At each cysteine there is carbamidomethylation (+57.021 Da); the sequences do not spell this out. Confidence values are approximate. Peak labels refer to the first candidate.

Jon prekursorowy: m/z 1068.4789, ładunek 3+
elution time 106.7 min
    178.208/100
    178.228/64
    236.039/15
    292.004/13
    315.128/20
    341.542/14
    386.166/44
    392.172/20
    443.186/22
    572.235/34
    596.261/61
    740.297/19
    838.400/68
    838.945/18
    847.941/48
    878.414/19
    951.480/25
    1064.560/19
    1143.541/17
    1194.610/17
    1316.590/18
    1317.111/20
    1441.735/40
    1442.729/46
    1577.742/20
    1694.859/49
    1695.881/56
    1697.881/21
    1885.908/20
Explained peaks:
315.128 → b3
386.166 → b4
392.172 → y3
443.186 → b5
572.235 → b6
596.261 → y5
740.297 → b7-H2O
838.400 → y6
838.945 → y14-H2O(2+)
847.941 → y14(2+)
951.480 → y7
1064.560 → y8
1143.541 → y19(2+)
1316.590 → y21(2+)
1441.735 → y11
1442.729 → y11 isotope
1694.859 → y14
Hits:
* [Acetyl]-TGNAGEWCLM[Oxidation]ESDPGVFTELIK[GG]GFGCR, 90%
Molecular formula: C137H207N37O46S3
Monoisotopic mass: 3202.4158 Da
Precursor mass error: -0.3 ppm
Intensity explained: 60%
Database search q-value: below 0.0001
Organism: Homo sapiens
Precursor neutral mass: 3202.415 Da
Stretches of unproven order: T1-N3, W7-C8, L9-D13, P14-V16, F17-E19, G23-F24, G25-R27

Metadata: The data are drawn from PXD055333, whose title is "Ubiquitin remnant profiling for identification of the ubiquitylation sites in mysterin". The sample under study is from Homo sapiens. Sample details: strain: HEK293T; material: cells; genotype: mysterin RING finger mutant (H4014N) overexpression; extract: K-ε-GG ubiquitin remnant peptide enrichment. The protease used was trypsin. Fragmentation: HCD; instrument: Orbitrap Fusion Lumos.